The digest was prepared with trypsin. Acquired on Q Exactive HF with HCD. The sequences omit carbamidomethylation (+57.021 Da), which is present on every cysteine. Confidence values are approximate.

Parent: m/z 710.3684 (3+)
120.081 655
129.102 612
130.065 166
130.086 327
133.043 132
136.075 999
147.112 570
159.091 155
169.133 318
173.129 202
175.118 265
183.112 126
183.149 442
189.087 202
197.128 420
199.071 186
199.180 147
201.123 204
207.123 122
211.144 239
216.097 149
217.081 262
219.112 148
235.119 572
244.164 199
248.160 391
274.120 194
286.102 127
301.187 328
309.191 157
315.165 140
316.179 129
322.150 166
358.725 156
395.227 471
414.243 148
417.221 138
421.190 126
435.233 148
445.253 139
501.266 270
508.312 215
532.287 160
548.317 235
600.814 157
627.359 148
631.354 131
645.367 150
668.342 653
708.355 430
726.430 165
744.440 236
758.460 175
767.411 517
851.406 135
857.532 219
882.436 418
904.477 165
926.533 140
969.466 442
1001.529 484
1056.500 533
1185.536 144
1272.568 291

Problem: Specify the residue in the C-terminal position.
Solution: Lysine [K].

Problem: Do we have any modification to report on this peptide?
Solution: No.

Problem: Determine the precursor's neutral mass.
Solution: Neutral mass: 2128.083 Da; formula: (m/z − 1.00728) × 3.

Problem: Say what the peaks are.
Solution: 147.112 is y1 +K, 248.160 is y2 +T, 395.227 is y3 +F, 508.312 is y4 +L, 668.342 is y5 +C, 767.411 is y6 +V, 882.436 is y7 +D, 969.466 is y8 +S, 1056.500 is y9 +S, 1185.536 is y10 +E, 1272.568 is y11 +S, 197.128 is b2 +VP, 631.354 is b6, 316.179 is b6^2+, 744.440 is b7 +I, 857.532 is b8 +L, 129.102 is y1-18, 130.086 is y1-17, 726.430 is b7-18, 926.533 is b9-18, 169.133 is a2, 173.129 is internal SI-28, 183.112 is internal SI-18, 183.149 is internal PL-28, 189.087 is internal SE-28, 199.071 is internal SE-18, 201.123 is internal SI, 207.123 is internal PH-28, 211.144 is internal PL, 217.081 is internal SE, 235.119 is internal PH, 274.120 is internal CL, 322.150 is internal PHS, 421.190 is internal CLF, 435.233 is internal LPHS, 445.253 is internal PLPH, 532.287 is internal PLPHS, 548.317 is internal PHSIL, 645.367 is internal PLPHSI, 120.081 is immonium F, 133.043 is immonium C(cam)

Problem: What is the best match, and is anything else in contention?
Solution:
  VPLPHSILSESSDVCLFTK | 0.99

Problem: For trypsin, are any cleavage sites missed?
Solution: There are none.

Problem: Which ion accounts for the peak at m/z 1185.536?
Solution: m/z 1185.536 = y10; the last 10 residues (ESSDVCLFTK), charge 1+.

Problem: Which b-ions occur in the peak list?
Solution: b2, b6, b7 and b8.